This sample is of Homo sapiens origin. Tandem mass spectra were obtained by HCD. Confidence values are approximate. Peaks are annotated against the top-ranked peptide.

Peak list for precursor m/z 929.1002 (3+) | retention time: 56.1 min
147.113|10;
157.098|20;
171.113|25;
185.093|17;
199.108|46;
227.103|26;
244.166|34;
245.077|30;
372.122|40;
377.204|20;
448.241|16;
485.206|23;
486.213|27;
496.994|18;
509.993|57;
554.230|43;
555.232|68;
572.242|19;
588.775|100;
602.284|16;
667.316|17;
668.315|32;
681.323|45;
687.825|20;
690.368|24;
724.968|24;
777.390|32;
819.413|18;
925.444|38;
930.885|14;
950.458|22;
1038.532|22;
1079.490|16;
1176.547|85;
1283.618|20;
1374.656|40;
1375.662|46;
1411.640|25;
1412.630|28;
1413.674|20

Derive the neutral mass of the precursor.
Neutral mass: 2784.279 Da; formula: (m/z − 1.00728) × 3.

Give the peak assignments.
y1 at 147.113; y3 at 377.204; y4 at 448.241; y6 at 690.368; y7 at 819.413; y8 at 950.458; y9 at 1079.490; y10 at 1176.547; y10++ at 588.775; y12 at 1374.656; y12++ at 687.825; b2 at 185.093; b7 at 681.323; b9 at 925.444; b10 at 1038.532; b13 at 1411.640; a2 at 157.098; internal-PT-CO at 171.113; internal-PT at 199.108; internal-EP at 227.103; internal-ED at 245.077; internal-PFLED at 602.284; y12 isotope at 1375.662

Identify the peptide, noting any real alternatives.
SPPPSTNPFLEDEPTPEMEELATEK (high)

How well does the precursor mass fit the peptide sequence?
The error is +3.6 ppm, given a calculated m/z of 929.0969.

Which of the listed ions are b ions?
b2, b7, b9, b10 and b13.

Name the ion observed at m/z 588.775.
m/z 588.775: y10++, the last 10 residues (PEMEELATEK), charge 2+.

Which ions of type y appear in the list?
y1, y3, y4, y6, y7, y8, y9, y10 and y12.